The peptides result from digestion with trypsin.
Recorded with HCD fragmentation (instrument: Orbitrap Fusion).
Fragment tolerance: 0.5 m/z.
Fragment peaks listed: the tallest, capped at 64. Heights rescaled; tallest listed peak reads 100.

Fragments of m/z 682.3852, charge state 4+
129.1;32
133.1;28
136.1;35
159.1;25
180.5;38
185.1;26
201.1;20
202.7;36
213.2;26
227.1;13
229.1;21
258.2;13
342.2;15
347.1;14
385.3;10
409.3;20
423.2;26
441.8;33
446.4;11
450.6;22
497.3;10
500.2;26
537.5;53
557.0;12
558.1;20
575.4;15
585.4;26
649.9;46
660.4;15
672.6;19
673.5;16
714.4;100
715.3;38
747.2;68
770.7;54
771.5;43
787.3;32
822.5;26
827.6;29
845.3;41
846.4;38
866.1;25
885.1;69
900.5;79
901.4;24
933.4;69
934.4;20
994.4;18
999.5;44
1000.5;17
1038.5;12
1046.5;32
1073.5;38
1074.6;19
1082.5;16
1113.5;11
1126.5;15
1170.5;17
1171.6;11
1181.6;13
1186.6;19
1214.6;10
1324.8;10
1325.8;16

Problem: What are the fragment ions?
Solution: 446.4 y4 | 557.0 y10^2 | 649.9 y12^2 +EG | 714.4 y13^2 +E | 770.7 y14^2 +I | 827.6 y15^2 +L | 885.1 y16^2 +D | 845.3 b8 | 423.2 b8^2 | 1073.5 b10 +LD | 537.5 b10^2 | 1186.6 b11 +L | 129.1 y1-18 | 136.1 imm(Y) | 1074.6 b10 isotope

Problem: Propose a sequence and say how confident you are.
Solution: YGNRGLALLDLIEEGNLGLIRAVEK (99%)

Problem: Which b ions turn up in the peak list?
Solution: b8, b10 and b11.

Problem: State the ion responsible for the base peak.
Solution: The ion observed at m/z 714.4 is y13^2. It represents the last 13 residues (EEGNLGLIRAVEK), charge 2+.

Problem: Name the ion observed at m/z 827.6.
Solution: m/z 827.6 is identified as y15^2, representing the last 15 residues (LIEEGNLGLIRAVEK), charge 2+.

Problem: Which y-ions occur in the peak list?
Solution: y4, y10, y12, y13, y14, y15 and y16.